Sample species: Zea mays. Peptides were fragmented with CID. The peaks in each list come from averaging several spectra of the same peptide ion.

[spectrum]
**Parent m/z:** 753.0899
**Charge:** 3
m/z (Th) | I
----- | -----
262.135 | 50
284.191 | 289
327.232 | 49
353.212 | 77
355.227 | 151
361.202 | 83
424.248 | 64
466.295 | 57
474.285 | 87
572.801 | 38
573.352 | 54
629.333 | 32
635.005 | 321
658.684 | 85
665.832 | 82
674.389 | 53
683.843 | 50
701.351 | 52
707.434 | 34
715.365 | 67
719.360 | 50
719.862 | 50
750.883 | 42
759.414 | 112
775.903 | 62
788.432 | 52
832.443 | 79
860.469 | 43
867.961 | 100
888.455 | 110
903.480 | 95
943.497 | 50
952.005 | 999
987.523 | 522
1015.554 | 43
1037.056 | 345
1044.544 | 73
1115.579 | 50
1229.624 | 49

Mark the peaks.
y2 (262.135), y3 (361.202), y4 (474.285), y5 (573.352), y7 (759.414), y8 (888.455), y9 (987.523), y10 (1044.544), y11 (1115.579), y12 (1229.624), y13 2+ (683.843), y14 2+ (719.360), y15 2+ (775.903), y16 2+ (832.443), y17 2+ (867.961), y18 2+ (903.480), y19 2+ (952.005), y20 3+ (658.684), y21 2+ (1037.056), b3 (284.191), b4 (355.227), b8 (707.434), y19-NH3 2+ (943.497), a4 (327.232), PAAL internal (353.212), PAALI internal (466.295), y14 2+ iso1 (719.862)

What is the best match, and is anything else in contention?
ALVAPAALIAHNAGVEGEVIVDK (confident)